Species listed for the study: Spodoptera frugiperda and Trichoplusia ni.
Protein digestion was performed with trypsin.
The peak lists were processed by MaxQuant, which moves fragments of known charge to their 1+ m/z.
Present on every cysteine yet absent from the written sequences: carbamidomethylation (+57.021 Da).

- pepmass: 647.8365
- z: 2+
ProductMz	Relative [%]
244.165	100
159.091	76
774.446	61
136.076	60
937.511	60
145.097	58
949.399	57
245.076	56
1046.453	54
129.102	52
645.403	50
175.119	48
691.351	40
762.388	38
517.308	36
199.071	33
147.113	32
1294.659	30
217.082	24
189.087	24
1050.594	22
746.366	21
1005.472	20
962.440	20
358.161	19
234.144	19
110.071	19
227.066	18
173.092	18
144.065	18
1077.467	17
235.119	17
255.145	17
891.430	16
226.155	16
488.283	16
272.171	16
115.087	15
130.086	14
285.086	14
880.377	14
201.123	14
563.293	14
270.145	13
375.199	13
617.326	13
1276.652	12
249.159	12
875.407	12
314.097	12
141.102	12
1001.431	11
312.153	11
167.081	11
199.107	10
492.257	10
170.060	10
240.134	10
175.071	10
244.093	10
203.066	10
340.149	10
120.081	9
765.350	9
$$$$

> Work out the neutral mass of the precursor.
From (m/z − 1.00728) × 2 we get 1293.658 Da.

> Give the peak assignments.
{"y1 +R": 175.119, "y4 +TIQ": 517.308, "y5 +K": 645.403, "y6 +E": 774.446, "y7 +Y": 937.511, "y8 +L": 1050.594, "b2 +ED": 245.076, "b3 +L": 358.161, "b2-H2O": 227.066, "b3-H2O": 340.149, "a2": 217.082, "precursor": 1294.659, "immonium Y": 136.076}

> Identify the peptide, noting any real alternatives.
EDLYEKTIQR [near certain]

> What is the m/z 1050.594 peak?
The peak at m/z 1050.594 belongs to y8, i.e. the last 8 residues (LYEKTIQR), charge 1+.

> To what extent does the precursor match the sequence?
theoretical_mz=647.8355; error=+1.5 ppm.

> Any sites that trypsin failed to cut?
Total missed: 1 (after K6).